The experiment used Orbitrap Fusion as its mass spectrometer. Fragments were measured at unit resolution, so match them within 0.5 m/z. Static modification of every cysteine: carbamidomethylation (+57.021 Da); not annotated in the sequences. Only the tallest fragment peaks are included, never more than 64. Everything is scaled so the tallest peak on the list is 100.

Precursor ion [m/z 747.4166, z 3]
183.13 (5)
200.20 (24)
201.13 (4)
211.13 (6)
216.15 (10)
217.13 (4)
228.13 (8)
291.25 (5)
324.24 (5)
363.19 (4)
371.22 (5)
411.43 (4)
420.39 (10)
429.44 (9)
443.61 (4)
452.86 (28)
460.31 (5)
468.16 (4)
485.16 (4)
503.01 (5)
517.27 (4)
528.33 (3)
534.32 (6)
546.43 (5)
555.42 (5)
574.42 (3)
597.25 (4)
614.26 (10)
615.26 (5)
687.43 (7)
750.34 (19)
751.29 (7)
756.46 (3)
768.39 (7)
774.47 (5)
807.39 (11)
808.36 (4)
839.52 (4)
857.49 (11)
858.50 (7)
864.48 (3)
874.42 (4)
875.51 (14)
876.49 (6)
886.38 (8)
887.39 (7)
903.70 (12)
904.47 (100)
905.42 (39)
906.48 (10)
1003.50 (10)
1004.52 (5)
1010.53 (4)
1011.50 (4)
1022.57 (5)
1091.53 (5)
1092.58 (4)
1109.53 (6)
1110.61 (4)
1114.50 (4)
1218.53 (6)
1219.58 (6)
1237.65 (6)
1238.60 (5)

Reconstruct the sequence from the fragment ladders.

Neutral mass 2239.228 Da (precursor m/z 747.4166, 3+).

Starting from water plus a proton (19.018), the y series reads from the C-terminus:
y? 291.25: +272.23 = unidentified residues
y? 420.39: +129.14 = E
y? 534.32: +113.93 = N
y? 750.34: +216.02 = a gap that may be D + T, or E + S (this step gives no order)
y? 807.39: +57.05 = G
y? 904.47: +97.08 = P
y? 1003.50: +99.03 = V
y? 1218.53: +215.03 = a gap that may be K/Q + S, or N + T (this step gives no order)
What is left from the last y ion to MH+: 1021.71 = unidentified residues

Stepping through the b ions from the N-terminus, beginning from a proton (1.007):
b2 228.13: +227.12 = a gap that may be A + R, or K/Q + V, or L/I + N (this step gives no order)
b? 574.42: +346.29 = a gap that may be C(+57.02) + W (this step gives no order)
b? 687.43: +113.01 = L/I
b? 774.47: +87.04 = S
b? 875.51: +101.04 = T
b? 1022.57: +147.06 = F
b? 1109.53: +86.96 = S
b? 1237.65: +128.12 = K/Q

Reading, N- to C-terminus: {227.12}{346.29}LSTFS(K/Q)VPG{216.02}NE{272.23} (unresolved stretches are given as masses). L is written for L/I.

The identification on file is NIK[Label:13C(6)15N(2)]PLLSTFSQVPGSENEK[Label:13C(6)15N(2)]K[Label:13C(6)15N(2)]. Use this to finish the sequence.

Gap 227.12 -> NI (227.127)
Gap 346.29 -> K[Label:13C(6)15N(2)]PL (346.246)
Gap 216.02 -> SE (216.075)
Gap 272.23 -> K[Label:13C(6)15N(2)]K[Label:13C(6)15N(2)] (272.218)
The whole peptide comes to 2239.227 Da, against 2239.228 measured.

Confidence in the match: 0.99
Marked peaks: 200.20 a(2) | 228.13 b(2) | 291.25 y(2) | 420.39 y(3) | 429.44 b(8)-H2O^2+ | 452.86 y(8)^2+ | 517.27 y(4)-NH3 | 534.32 y(4) | 555.42 b(10)^2+ | 574.42 b(5) | 687.43 b(6) | 750.34 y(6) | 751.29 y(6) iso1 | 756.46 b(7)-H2O | 774.47 b(7) | 807.39 y(7) | 808.36 y(7) iso1 | 857.49 b(8)-H2O | 875.51 b(8) | 876.49 b(8) iso1 | 886.38 y(8)-H2O | 904.47 y(8) | 905.42 y(8) iso1 | 1003.50 y(9) | 1022.57 b(9) | 1109.53 b(10) | 1110.61 b(10) iso1 | 1114.50 y(10)-NH3 | 1218.53 y(11) | 1219.58 y(11) iso1 | 1237.65 b(11) | 1238.60 b(11) iso1